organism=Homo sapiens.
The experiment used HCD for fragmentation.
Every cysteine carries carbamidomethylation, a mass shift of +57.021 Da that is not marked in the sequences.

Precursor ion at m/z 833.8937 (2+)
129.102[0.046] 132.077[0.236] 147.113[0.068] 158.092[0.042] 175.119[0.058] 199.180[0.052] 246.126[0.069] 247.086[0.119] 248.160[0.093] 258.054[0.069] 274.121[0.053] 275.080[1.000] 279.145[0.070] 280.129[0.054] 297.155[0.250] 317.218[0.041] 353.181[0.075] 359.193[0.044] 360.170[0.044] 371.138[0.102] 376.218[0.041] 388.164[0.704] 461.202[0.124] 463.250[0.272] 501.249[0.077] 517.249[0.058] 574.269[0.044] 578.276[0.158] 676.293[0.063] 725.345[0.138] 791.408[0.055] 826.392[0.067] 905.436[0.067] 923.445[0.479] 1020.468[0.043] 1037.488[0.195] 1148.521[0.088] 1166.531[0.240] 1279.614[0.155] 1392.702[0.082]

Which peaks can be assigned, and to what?
147.113 y1 +K | 248.160 y2 +T | 376.218 y3 +Q | 463.250 y4 +S | 578.276 y5 +D | 725.345 y6 +F | 826.392 y7 +T | 923.445 y8 +P | 1037.488 y9 +N | 1166.531 y10 +E | 1279.614 y11 +I | 1392.702 y12 +L | 275.080 b2 +NC | 388.164 b3 +L | 501.249 b4 +I | 129.102 y1-H2O | 359.193 y3-NH3 | 905.436 y8-H2O | 1020.468 y9-NH3 | 1148.521 y10-H2O | 258.054 b2-NH3 | 371.138 b3-NH3 | 247.086 a2 | 360.170 a3 | 246.126 int(CL-CO) | 274.121 int(CL) | 461.202 int(PTFD) | 676.293 int(PTFDSQ)

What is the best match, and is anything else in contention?
NCLIENPTFDSQTK
Est. probability: 99%
Close rivals: none in contention

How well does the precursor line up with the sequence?
The computed m/z is 833.8907; the error is therefore +3.6 ppm.

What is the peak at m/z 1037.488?
Peak at m/z 1037.488, assigned y9: the last 9 residues (NPTFDSQTK), charge 1+.

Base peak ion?
m/z 275.080 is due to b2, that is, the first 2 residues (NC), charge 1+.